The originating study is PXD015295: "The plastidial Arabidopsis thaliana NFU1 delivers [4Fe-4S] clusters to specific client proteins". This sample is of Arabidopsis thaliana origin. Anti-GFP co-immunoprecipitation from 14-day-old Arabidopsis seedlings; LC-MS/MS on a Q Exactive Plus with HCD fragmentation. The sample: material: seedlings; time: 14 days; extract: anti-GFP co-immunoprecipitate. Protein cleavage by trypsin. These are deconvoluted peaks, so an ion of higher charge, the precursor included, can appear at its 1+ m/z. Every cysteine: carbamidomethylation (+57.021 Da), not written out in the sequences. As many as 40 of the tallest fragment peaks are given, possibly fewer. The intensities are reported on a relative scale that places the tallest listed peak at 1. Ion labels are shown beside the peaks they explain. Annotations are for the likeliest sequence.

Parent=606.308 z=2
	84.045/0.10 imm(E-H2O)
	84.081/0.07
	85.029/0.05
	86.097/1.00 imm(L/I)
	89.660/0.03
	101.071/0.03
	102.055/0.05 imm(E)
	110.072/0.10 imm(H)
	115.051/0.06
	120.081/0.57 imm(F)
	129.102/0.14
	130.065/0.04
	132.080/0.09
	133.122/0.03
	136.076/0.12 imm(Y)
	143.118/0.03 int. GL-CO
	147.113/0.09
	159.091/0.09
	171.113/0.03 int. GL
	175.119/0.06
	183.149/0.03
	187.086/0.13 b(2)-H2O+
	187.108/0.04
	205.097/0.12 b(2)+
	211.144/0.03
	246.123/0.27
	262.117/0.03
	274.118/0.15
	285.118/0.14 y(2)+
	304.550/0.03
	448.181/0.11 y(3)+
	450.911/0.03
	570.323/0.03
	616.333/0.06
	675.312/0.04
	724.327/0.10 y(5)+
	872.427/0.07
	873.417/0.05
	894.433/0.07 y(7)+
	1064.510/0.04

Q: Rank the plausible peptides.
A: FGLGLYLYHE (0.99)

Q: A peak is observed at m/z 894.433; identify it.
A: The ion observed at m/z 894.433 is y(7)+. It represents the last 7 residues (GLYLYHE), charge 1+.